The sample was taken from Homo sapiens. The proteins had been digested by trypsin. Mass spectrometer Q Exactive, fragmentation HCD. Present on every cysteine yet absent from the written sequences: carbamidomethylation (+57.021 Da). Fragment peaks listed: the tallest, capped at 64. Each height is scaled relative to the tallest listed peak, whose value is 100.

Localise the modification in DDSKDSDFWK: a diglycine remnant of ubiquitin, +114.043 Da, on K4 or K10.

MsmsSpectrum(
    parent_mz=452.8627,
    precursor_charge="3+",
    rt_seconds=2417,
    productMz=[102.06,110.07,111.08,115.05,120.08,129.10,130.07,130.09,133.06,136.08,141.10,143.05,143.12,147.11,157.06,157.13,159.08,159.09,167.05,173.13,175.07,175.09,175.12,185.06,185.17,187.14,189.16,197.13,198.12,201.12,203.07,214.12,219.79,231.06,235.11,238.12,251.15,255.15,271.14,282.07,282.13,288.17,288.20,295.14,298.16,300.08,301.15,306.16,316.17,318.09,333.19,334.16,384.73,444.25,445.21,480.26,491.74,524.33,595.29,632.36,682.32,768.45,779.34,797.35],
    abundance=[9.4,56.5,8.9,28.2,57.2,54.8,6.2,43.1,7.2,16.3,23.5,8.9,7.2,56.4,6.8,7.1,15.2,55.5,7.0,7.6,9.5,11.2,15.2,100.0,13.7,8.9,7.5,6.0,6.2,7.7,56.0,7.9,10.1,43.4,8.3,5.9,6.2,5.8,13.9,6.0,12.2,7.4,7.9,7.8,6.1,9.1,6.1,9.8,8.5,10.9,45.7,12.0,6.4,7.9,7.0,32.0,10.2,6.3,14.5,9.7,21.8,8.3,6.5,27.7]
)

The modification is on K4: DDSK(gg)DSDFWK. K4 accounts for y1 at 147.11, y2 at 333.19 and y3 at 480.26, which K10 cannot do.

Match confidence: 99%
Assignments: 120.08 imm(F), 129.10 y1-H2O, 130.09 y1-NH3, 147.11 y1, 159.09 imm(W), 203.07 a2, 231.06 b2, 300.08 b3-H2O, 306.16 internal FW-CO, 316.17 y2-NH3, 318.09 b3, 333.19 y2, 334.16 internal FW, 445.21 internal DSK(gg), 480.26 y3, 595.29 y4, 682.32 y5, 779.34 y6-H2O, 797.35 y6